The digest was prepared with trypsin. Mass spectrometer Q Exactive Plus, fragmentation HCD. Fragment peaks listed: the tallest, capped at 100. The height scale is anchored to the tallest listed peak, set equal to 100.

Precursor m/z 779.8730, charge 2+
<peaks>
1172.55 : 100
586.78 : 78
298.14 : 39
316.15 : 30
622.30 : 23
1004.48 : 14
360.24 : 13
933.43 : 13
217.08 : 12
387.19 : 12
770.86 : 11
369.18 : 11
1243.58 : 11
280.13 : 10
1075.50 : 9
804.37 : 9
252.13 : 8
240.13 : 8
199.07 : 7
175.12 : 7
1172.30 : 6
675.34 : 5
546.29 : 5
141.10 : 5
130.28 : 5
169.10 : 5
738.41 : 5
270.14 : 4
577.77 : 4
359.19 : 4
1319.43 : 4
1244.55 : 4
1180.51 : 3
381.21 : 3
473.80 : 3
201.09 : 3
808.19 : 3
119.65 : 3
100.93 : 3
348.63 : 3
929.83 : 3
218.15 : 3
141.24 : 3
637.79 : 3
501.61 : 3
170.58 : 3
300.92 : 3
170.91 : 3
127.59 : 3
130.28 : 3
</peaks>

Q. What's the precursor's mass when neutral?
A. 1557.731 Da; that is (m/z − 1.00728) times 2.

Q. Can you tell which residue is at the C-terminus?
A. Arginine, written R.

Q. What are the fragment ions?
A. int(AP-CO) 141.10 | int(AP) 169.10 | y1 175.12 | b2-H2O 199.07 | int(AE) 201.09 | b2 217.08 | int(APA) 240.13 | b3-H2O 298.14 | b3 316.15 | y3 360.24 | b4-H2O 369.18 | b4 387.19 | y5 546.29 | y11-H2O^2 577.77 | y11^2 586.78 | y12^2 622.30 | y6 675.34 | parent-H2O^2 770.86 | y8 933.43 | y9 1004.48 | y10 1075.50 | y11 1172.55 | y12 1243.58

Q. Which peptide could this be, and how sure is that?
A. ESVAPAAEEEADGKR (prob. 0.99)

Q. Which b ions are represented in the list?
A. b2, b3 and b4.

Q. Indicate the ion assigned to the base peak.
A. mz=1172.55; ion=y11; description=the last 11 residues (PAAEEEADGKR), charge 1+

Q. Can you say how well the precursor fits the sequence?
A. The error is +2.8 ppm relative to the theoretical m/z of 779.8708.

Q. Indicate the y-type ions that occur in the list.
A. y1, y3, y5, y6, y8, y9, y10, y11 and y12.